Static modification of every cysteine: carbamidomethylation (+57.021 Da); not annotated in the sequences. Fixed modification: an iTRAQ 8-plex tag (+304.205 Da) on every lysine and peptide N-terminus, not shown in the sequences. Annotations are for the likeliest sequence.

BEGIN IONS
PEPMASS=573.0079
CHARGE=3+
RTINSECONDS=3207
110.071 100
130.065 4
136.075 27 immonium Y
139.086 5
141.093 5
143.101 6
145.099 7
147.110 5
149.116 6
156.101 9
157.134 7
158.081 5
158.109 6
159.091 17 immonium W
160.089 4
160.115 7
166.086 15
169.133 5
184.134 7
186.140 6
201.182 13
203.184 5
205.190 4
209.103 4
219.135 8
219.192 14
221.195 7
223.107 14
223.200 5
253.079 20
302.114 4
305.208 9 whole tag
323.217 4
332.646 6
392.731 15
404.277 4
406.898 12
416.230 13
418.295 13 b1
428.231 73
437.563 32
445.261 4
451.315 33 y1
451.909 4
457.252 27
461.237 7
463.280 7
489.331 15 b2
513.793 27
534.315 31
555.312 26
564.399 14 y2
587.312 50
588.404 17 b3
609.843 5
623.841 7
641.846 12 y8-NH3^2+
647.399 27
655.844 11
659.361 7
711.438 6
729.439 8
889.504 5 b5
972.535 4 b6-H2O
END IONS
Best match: LAVWDTYIK (prob. 0.99)
Modified residues: only the fixed ones
Theoretical neutral mass: 1716.0072 Da
Share of listed intensity explained: 19%
Bond coverage: 6 of 8
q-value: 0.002
Protein's organism: Penaeus vannamei
Neutral mass: 1716.002 Da

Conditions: Source species: Penaeus vannamei. Sample conditions: material: hepatopancreas; treatment: white spot syndrome virus infection; time: 12 h post infection. Protein cleavage by trypsin. Acquired on Q Exactive HF.